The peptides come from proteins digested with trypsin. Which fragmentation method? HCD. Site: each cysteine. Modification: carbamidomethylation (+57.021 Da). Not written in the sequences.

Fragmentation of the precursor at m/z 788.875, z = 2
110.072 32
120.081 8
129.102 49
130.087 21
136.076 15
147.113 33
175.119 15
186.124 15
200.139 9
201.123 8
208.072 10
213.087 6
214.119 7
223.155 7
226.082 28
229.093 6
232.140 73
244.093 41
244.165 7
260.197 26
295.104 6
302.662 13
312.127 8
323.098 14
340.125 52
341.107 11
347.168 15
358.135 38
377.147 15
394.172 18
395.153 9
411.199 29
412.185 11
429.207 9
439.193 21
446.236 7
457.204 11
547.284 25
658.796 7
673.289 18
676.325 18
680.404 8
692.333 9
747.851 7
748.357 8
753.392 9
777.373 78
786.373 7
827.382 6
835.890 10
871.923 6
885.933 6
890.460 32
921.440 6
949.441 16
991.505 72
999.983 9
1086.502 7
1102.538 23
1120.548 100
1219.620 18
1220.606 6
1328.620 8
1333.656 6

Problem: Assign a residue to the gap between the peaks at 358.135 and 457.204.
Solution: A gap of 99.069 fits valine (V), residue mass 99.068.

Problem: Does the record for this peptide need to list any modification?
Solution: The answer is no.

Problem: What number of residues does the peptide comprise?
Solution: The peptide is 14 residues long.

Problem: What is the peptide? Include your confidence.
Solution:
* ENNVETITETVDGR - near certain

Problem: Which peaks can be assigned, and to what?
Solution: y1 (175.119), y2 (232.140), y3 (347.168), y4 (446.236), y5 (547.284), y6 (676.325), y7 (777.373), y8 (890.460), y9 (991.505), y10 (1120.548), y11 (1219.620), y12 (1333.656), b2 (244.093), b3 (358.135), b4 (457.204), y4-NH3 (429.207), y10-H2O (1102.538), b2-H2O (226.082), b3-H2O (340.125), b3-NH3 (341.107), b4-H2O (439.193), NV-CO internal (186.124), TV internal (201.123), NV internal (214.119), NN internal (229.093)

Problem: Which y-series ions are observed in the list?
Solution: y1, y2, y3, y4, y5, y6, y7, y8, y9, y10, y11 and y12.

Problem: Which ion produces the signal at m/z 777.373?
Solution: The signal at m/z 777.373 is annotated y7: the last 7 residues (TETVDGR), charge 1+.

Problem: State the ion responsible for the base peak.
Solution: The peak at m/z 1120.548 is assigned to y10, which represents the last 10 residues (ETITETVDGR), charge 1+.